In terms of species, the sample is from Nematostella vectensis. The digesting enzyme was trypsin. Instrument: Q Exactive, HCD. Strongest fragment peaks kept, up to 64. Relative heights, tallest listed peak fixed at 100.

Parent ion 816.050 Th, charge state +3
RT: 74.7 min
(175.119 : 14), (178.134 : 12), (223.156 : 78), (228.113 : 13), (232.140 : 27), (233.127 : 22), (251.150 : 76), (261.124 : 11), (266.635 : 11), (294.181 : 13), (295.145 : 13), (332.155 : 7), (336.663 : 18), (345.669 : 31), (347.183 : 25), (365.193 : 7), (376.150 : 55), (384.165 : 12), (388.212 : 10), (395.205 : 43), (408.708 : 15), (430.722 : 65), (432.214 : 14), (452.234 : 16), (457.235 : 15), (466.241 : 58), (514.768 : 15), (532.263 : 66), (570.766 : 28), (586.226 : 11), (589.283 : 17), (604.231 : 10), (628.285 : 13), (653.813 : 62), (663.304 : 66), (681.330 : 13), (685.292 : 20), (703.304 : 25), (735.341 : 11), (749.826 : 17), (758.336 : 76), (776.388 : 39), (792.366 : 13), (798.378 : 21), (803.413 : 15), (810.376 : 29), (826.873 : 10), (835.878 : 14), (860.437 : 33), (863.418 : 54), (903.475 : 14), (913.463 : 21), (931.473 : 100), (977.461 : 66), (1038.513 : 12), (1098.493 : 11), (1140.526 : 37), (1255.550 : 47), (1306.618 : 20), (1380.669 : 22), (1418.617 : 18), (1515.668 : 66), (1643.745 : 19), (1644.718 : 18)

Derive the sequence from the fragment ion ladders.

Given a precursor m/z of 816.050 and a charge of 3+, the neutral mass equals 2445.128 Da.

Here is the y series, read from the C-terminus and starting from water plus a proton (19.018):
y1 175.119: +156.101 = R
y2 232.140: +57.021 = G
y3 395.205: +163.065 = Y
y4 532.263: +137.058 = H
y5 663.304: +131.041 = M
y6 776.388: +113.084 = L/I
y7 863.418: +87.030 = S
y8 977.461: +114.043 = N
y9 1140.526: +163.065 = Y
y10 1255.550: +115.024 = D
y11 1418.617: +163.067 = Y
y12 1515.668: +97.051 = P
End of the y ladder to MH+: 930.47 = a gap, not read here

b fragments, read from the N-terminus, starting with one proton (1.007):
b2 251.150: +250.143 = a mass that would fit H + L/I
b3 365.193: +114.043 = N
b5 589.283: +224.090 = a mass that would fit H + S
b7 803.413: +214.130 = a mass that would fit L/I + T
b8 860.437: +57.024 = G
b9 931.473: +71.036 = A
b? 1306.618: +375.145 = a gap, not read here

From these steps alone: [250.143]N[224.090][214.130]GAPYDYNSLMHYGR. L is written for L/I.

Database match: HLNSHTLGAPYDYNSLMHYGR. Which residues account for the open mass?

250.143 Da is HL, whose residues add up to 250.143.
224.090 Da is SH, whose residues add up to 224.091.
214.130 Da is TL, whose residues add up to 214.132.
Peptide mass: 2445.128 Da (calculated).

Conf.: secure, 99%
Matched peaks: 175.119 (y1), 232.140 (y2), 395.205 (y3), 532.263 (y4), 266.635 (y4^2), 663.304 (y5), 332.155 (y5^2), 776.388 (y6), 863.418 (y7), 432.214 (y7^2), 977.461 (y8), 1140.526 (y9), 570.766 (y9^2), 1255.550 (y10), 628.285 (y10^2), 1418.617 (y11), 1515.668 (y12), 758.336 (y12^2), 1098.493 (y19^2), 251.150 (b2), 365.193 (b3), 589.283 (b5), 295.145 (b5^2), 345.669 (b6^2), 803.413 (b7), 860.437 (b8), 430.722 (b8^2), 931.473 (b9), 466.241 (b9^2), 514.768 (b10^2), 1306.618 (b12), 653.813 (b12^2), 735.341 (b13^2), 792.366 (b14^2), 835.878 (b15^2), 749.826 (y12-NH3^2), 347.183 (b3-H2O), 336.663 (b6-H2O^2), 913.463 (b9-H2O), 457.235 (b9-H2O^2), 826.873 (b15-H2O^2), 223.156 (a2), 903.475 (a9), 810.376 (prec-NH3^3), 233.127 (PY-CO internal), 261.124 (PY internal), 376.150 (PYD internal)